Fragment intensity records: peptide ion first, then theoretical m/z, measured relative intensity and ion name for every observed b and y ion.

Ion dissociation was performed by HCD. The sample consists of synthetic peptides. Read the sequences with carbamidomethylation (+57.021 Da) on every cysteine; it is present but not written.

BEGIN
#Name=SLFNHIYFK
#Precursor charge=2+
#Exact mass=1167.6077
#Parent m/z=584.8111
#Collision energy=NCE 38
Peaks
147.113 <999>[y1] 201.123 <649>[b2] 294.181 <849>[y2] 354.197 <110>[y5^2+]
411.219 <90>[y6^2+] 457.245 <809>[y3] 462.235 <60>[b4] 484.753 <100>[y7^2+]
570.329 <410>[y4] 599.294 <689>[b5] 707.388 <340>[y5] 712.378 <360>[b6]
821.430 <240>[y6] 875.441 <80>[b7] 968.499 <280>[y7]
END

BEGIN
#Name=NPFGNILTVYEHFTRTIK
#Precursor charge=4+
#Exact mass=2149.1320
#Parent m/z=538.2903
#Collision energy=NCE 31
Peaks
147.113 <60>[y1] 212.103 <30>[b2] 260.197 <10>[y2] 359.171 <40>[b3]
361.245 <20>[y3] 398.880 <10>[y9^3+] 416.193 <70>[b4] 431.903 <20>[y10^3+]
451.764 <120>[y7^2+] 465.586 <20>[y11^3+] 516.285 <70>[y8^2+] 517.346 <20>[y4]
530.236 <230>[b5] 597.817 <410>[y9^2+] 618.393 <60>[y5] 643.320 <440>[b6]
647.351 <250>[y10^2+] 697.875 <999>[y11^2+] 754.417 <140>[y12^2+] 756.404 <30>[b7]
765.462 <100>[y6] 902.521 <110>[y7] 1031.563 <50>[y8] 1194.627 <50>[y9]
1248.626 <20>[b11]
END

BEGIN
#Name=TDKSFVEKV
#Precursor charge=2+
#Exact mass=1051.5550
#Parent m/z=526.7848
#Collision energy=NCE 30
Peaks
118.086 <330>[y1] 217.082 <260>[b2] 246.181 <759>[y2] 345.177 <400>[b3]
375.224 <260>[y3] 418.747 <999>[y7^2+] 468.245 <270>[b8^2+] 476.261 <280>[y8^2+]
678.346 <539>[b6] 708.393 <789>[y6] 807.388 <679>[b7] 836.488 <370>[y7]
935.483 <190>[b8]
END

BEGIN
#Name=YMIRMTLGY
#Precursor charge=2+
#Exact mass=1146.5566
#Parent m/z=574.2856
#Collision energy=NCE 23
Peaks
182.081 <500>[y1] 239.103 <879>[y2] 295.111 <280>[b2] 352.187 <160>[y3]
398.696 <40>[b6^2+] 408.195 <30>[b3] 453.234 <40>[y4] 455.238 <40>[b7^2+]
483.749 <80>[b8^2+] 492.754 <20>[y8^2+] 564.296 <70>[b4] 584.275 <40>[y5]
695.337 <60>[b5] 740.376 <190>[y6] 796.384 <310>[b6] 853.460 <699>[y7]
909.469 <999>[b7] 966.490 <609>[b8] 984.501 <130>[y8]
END

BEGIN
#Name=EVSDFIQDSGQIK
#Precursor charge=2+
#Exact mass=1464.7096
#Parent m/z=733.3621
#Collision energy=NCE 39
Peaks
147.113 <312>[y1] 229.118 <406>[b2] 260.197 <437>[y2] 388.255 <94>[y3]
431.177 <156>[b4] 445.277 <500>[y4] 532.309 <999>[y5] 578.246 <31>[b5]
647.336 <780>[y6] 775.394 <656>[y7] 888.479 <500>[y8] 1035.547 <156>[y9]
1150.574 <94>[y10] 1237.606 <219>[y11]
END

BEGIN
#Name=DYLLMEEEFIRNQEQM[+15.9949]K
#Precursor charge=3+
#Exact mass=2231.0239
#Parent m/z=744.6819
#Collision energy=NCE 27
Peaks
279.098 <609>[b2] 294.148 <20>[y2] 392.182 <490>[b3] 422.207 <10>[y3]
475.230 <30>[y7^2+] 505.266 <120>[b4] 531.772 <20>[y8^2+] 605.306 <40>[y9^2+]
636.306 <20>[b5] 669.827 <50>[y10^2+] 734.348 <120>[y11^2+] 793.351 <20>[y6]
798.870 <390>[y12^2+] 864.390 <999>[y13^2+] 920.932 <849>[y14^2+] 949.452 <20>[y7]
977.474 <410>[y15^2+]
END

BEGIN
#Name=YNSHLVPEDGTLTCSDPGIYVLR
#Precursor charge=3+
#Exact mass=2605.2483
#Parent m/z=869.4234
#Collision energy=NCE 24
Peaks
175.119 <70>[y1] 288.203 <100>[y2] 387.271 <80>[y3] 409.250 <250>[y7^2+]
466.764 <30>[y8^2+] 502.204 <30>[b4] 528.243 <20>[b9^2+] 550.335 <300>[y4]
556.754 <30>[b10^2+] 590.295 <100>[y10^2+] 607.278 <190>[b11^2+] 615.289 <140>[b5]
640.819 <190>[y11^2+] 663.419 <30>[y5] 663.820 <120>[b12^2+] 697.361 <50>[y12^2+]
714.357 <989>[b6] 720.440 <80>[y6] 747.885 <10>[y13^2+] 794.359 <50>[b14^2+]
811.410 <10>[b7] 817.493 <999>[y7] 837.875 <40>[b15^2+] 895.388 <70>[b16^2+]
932.520 <210>[y8] 940.452 <40>[b8] 946.957 <270>[y17^2+] 972.426 <20>[b18^2+]
1019.552 <380>[y9] 1028.968 <30>[b19^2+] 1055.479 <50>[b9] 1110.499 <30>[b20^2+]
1112.501 <40>[b10] 1160.034 <20>[b21^2+] 1179.583 <370>[y10] 1213.548 <170>[b11]
1280.630 <350>[y11] 1326.632 <140>[b12] 1393.714 <40>[y12] 1427.680 <40>[b13]
1789.770 <40>[b16]
END